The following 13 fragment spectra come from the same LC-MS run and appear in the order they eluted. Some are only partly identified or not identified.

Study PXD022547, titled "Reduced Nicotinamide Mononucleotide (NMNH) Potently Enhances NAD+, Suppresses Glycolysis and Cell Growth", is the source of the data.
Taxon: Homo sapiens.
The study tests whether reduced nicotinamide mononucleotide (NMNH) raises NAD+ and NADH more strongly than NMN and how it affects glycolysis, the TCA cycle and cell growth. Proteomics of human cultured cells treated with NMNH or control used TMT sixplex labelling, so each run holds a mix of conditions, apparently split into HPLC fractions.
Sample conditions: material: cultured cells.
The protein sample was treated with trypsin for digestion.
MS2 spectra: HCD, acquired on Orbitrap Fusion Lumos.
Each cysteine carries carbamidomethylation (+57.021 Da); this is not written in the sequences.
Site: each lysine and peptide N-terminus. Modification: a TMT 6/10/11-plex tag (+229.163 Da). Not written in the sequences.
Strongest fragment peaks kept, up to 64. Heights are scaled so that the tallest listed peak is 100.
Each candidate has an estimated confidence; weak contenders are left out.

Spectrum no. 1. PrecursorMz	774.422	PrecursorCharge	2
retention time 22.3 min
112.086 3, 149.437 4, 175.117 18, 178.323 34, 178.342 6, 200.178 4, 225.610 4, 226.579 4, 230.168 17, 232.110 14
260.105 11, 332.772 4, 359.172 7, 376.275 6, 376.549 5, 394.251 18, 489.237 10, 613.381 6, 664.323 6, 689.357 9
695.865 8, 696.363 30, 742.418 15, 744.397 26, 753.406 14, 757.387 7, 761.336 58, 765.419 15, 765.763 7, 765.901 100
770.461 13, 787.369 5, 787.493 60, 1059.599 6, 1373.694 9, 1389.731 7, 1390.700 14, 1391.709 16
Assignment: no reliable match

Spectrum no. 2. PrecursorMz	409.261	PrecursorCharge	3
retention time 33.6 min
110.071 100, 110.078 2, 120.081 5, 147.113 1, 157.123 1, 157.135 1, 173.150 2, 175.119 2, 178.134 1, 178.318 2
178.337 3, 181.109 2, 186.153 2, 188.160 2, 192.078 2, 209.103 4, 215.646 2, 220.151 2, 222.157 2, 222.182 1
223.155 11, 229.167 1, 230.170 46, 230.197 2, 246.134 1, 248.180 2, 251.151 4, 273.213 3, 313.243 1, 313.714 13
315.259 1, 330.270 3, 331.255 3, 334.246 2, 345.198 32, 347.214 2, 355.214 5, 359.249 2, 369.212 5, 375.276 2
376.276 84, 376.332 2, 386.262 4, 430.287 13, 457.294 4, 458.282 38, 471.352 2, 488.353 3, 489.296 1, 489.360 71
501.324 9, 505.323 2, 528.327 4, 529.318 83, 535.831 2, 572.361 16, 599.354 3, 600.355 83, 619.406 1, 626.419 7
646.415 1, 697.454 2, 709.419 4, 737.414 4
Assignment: DIAAHIK
Confidence in the match: 90%
Chemical formula: C50[13C]8H98N12[15N]2O14
Assignments:
H immonium 110.07
int. AH-CO 181.11
int. AH 209.10
int. HI-CO 223.16
tag ion 230.17
int. HI 251.15
y3++ 313.71
b1 345.20
y1-NH3 359.25
b5++ 369.21
y1 376.28
a2 430.29
b2 458.28
y2-H2O 471.35
y2 489.36
a3 501.32
b3 529.32
a4 572.36
b4 600.36
y3 626.42
y4 697.45
a5 709.42
b5 737.41

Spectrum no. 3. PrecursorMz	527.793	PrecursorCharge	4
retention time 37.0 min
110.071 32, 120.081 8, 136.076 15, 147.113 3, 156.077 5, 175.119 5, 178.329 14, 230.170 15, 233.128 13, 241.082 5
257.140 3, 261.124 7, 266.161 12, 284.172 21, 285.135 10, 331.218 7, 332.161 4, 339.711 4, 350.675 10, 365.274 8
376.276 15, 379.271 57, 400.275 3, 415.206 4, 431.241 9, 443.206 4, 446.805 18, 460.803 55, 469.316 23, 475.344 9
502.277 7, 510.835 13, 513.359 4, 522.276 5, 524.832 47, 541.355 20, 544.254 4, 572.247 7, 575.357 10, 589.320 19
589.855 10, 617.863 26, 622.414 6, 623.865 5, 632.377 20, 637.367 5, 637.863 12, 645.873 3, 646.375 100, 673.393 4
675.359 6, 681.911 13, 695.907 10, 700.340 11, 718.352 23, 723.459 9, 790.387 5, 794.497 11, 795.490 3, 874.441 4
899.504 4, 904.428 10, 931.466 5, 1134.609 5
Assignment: FDNQKLSVEPGYPR
Confidence in the match: 25%
Assignments:
F immonium 120.08
Y immonium 136.08
y1 175.12
tag ion 230.17
y6-H2O++ 350.68
b7-H2O++ 637.37
b7-NH3++ 637.86
b7++ 646.38
b8++ 695.91
y6-H2O 700.34
y6 718.35
Looks chimeric with: TPLHNDNSWIR [z=3] - b3 541.36, y5 675.36, y6 790.39, y7 904.43

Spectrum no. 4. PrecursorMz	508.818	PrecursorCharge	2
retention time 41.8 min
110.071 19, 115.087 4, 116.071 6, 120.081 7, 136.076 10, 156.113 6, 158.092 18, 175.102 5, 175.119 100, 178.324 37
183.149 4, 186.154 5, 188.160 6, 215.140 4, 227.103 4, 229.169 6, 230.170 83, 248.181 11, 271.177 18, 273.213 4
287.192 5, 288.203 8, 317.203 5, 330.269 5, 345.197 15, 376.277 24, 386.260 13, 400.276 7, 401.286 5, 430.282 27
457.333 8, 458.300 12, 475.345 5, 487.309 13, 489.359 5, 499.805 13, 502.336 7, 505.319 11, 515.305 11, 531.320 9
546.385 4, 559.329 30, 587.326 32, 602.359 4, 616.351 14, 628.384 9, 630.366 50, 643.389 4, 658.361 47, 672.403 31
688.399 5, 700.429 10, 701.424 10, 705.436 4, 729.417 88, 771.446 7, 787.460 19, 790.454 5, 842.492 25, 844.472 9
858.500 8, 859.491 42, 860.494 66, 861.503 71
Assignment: SLEAVIR
Confidence in the match: 70%
Assignments:
y1-NH3 158.09
y1 175.12
tag ion 230.17
y2-NH3 271.18
y2 288.20
b1 317.20
b2 430.28
b3 559.33
b4 630.37
y6 700.43

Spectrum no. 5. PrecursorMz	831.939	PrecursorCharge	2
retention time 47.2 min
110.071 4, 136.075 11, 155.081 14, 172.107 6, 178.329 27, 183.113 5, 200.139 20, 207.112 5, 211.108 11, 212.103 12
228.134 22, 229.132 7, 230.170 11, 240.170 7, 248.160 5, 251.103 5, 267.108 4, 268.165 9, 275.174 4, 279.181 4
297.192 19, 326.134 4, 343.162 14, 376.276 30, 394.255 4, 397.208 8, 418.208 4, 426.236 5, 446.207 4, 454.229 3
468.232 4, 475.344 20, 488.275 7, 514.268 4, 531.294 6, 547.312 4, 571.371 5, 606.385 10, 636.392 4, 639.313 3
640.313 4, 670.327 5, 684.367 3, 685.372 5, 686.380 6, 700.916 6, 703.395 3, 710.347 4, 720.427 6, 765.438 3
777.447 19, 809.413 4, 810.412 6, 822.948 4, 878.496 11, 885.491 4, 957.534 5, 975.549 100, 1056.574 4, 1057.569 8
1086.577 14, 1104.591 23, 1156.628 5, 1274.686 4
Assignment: unknown

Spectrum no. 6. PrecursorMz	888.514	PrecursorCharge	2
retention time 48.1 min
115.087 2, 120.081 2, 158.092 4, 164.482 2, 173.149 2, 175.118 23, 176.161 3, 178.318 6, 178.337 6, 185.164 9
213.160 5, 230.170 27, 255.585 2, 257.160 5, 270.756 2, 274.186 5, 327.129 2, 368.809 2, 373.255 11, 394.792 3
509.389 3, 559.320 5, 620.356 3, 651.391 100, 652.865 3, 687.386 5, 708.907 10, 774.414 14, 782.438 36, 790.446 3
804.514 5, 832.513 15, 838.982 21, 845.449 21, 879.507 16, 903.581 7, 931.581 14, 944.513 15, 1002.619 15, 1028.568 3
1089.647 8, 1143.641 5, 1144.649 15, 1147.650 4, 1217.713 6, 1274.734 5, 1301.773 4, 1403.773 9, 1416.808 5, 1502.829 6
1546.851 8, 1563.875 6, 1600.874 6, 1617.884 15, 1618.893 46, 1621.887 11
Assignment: not identified

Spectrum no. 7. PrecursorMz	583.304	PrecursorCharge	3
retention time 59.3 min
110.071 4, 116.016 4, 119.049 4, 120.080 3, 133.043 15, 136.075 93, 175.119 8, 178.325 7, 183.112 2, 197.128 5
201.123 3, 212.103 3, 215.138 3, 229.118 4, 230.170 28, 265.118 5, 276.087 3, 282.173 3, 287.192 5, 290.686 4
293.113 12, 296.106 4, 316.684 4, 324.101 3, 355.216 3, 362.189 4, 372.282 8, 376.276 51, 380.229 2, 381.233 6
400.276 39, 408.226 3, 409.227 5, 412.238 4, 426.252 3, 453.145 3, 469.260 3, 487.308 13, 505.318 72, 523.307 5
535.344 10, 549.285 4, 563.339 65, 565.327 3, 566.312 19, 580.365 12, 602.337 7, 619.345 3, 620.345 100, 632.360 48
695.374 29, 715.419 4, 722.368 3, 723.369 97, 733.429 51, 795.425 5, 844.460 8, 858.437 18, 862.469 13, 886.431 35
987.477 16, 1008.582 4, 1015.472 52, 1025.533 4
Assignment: none found

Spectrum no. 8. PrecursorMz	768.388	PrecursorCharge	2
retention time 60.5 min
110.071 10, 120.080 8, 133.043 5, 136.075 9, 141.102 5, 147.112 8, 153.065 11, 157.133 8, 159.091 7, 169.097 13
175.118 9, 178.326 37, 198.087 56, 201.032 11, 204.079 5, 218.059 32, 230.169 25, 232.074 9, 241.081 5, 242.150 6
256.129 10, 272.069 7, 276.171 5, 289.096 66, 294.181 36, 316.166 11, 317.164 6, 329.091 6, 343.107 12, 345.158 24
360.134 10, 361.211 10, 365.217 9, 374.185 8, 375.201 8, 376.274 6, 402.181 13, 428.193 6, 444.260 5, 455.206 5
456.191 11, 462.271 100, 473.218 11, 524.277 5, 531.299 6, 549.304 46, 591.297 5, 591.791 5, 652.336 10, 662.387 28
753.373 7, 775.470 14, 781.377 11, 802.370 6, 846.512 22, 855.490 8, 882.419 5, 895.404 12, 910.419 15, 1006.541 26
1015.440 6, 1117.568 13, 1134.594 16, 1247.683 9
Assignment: no reliable match

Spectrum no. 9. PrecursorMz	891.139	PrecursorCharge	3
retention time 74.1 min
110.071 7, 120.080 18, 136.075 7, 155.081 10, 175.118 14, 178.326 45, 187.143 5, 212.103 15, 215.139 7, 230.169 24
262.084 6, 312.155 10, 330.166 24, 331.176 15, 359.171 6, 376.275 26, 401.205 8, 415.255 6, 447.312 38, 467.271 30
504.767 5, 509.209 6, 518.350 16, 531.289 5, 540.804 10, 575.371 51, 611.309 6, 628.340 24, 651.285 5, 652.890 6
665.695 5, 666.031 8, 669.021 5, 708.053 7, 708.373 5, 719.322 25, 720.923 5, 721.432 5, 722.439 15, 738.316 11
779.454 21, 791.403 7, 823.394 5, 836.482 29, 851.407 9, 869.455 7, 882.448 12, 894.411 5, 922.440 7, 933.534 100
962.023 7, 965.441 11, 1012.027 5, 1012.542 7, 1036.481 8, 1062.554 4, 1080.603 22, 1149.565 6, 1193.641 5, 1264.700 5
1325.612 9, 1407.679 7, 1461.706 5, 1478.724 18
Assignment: unassigned

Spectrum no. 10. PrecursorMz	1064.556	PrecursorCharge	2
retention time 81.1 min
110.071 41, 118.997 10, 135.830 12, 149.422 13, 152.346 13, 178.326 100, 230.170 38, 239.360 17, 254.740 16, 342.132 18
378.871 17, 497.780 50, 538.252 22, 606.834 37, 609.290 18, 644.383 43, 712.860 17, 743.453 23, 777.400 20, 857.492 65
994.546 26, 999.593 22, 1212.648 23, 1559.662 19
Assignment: no peptide assigned

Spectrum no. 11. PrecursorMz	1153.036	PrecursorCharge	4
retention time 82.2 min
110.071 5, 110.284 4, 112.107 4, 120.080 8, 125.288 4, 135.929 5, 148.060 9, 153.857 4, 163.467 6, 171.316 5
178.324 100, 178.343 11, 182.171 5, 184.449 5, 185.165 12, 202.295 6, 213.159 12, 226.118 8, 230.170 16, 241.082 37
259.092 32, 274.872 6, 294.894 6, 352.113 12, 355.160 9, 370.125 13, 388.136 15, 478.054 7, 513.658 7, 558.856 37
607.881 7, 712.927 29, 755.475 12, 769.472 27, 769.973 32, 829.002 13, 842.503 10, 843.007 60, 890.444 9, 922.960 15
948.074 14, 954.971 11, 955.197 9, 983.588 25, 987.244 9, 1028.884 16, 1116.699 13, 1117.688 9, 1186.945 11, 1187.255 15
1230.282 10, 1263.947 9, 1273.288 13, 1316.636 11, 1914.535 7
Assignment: no reliable match

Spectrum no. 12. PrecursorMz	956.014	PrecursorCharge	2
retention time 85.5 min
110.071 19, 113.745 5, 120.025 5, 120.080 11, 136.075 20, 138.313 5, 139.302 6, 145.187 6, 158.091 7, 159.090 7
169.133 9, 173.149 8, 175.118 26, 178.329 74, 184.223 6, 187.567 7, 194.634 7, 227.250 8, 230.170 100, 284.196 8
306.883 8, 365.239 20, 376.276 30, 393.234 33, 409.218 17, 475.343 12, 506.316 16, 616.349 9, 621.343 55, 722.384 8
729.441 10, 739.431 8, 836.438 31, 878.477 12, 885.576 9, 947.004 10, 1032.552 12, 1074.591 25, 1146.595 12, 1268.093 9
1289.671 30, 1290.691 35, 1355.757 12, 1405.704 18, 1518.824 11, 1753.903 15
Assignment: no peptide assigned

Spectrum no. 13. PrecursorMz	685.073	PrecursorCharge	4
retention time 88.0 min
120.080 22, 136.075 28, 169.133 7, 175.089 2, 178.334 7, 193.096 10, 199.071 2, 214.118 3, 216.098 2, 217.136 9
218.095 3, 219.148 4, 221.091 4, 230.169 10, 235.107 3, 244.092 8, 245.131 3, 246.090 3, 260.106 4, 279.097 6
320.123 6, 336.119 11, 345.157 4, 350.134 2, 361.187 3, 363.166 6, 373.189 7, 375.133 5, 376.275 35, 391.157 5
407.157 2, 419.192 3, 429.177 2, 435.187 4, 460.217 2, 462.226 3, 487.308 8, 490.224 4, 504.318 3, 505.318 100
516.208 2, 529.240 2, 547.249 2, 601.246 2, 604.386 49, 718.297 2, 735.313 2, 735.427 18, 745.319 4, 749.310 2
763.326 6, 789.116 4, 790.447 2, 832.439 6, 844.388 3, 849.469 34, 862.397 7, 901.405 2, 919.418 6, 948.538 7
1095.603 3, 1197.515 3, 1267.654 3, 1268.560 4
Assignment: no peptide assigned